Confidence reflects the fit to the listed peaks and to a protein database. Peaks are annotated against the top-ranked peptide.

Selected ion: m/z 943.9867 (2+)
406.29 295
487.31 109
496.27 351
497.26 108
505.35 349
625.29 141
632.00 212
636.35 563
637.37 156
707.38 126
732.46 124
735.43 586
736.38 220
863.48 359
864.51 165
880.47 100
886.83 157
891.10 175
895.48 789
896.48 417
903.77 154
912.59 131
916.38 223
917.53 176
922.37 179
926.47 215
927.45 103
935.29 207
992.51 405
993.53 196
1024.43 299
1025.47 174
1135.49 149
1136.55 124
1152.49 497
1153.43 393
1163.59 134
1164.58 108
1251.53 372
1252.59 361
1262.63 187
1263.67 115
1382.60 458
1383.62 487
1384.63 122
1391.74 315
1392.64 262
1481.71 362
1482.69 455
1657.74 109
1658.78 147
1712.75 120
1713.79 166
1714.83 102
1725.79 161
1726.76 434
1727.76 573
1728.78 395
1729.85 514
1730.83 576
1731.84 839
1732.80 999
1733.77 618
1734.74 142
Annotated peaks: 496.27 -> y4, 625.29 -> y5 +E, 895.48 -> y8 +GNV, 1024.43 -> y9 +E, 1152.49 -> y10 +Q, 1251.53 -> y11 +V, 1382.60 -> y12 +M, 1481.71 -> y13 +V, 406.29 -> b1 +(tmtpro)-T, 505.35 -> b2 +V, 636.35 -> b3 +M, 735.43 -> b4 +V, 863.48 -> b5 +Q, 992.51 -> b6 +E, 1163.59 -> b8 +GN, 1262.63 -> b9 +V, 1391.74 -> b10 +E, 1712.75 -> b13 +SAY, 1135.49 -> y10-NH3, 732.46 -> y13-H2O^2, 487.31 -> b2-H2O, 707.38 -> a4 or y6-NH3, 935.29 -> p-H2O^2, 497.26 -> y4+i, 637.37 -> b3+i, 736.38 -> b4+i, 864.51 -> b5+i, 896.48 -> y8+i, 993.53 -> b6+i, 1025.47 -> y9+i, 1136.55 -> y10-NH3+i, 1153.43 -> y10+i, 1164.58 -> b8+i, 1252.59 -> y11+i, 1263.67 -> b9+i, 1383.62 -> y12+i, 1392.64 -> b10+i
Proposed sequence: (tmtpro)-TVMVQEGNVESAYR
Confidence: very high, 99%
Modified residues: a TMTpro tag on the N-terminus | Intensity explained: 56% | Protein: Small ribosomal subunit protein bS21m (MRPS21, P82921) | Species: Homo sapiens | Neutral mass: 1885.959 Da | Order taken from the database: G7-N8, S11-Y13

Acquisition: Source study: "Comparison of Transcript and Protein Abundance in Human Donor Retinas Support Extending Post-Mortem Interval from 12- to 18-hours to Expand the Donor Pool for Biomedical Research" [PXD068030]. Sample from Homo sapiens. Sample details: material: retina (macular punch inferior to fovea); mixed in multiplex: post-mortem interval 12 h and 18 h, 7 donors; fraction: high pH fraction 20% acetonitrile. The sample was digested using trypsin. Instrument: Orbitrap Eclipse; fragmentation: CID. The fragment scans are low resolution (about ±0.5 m/z).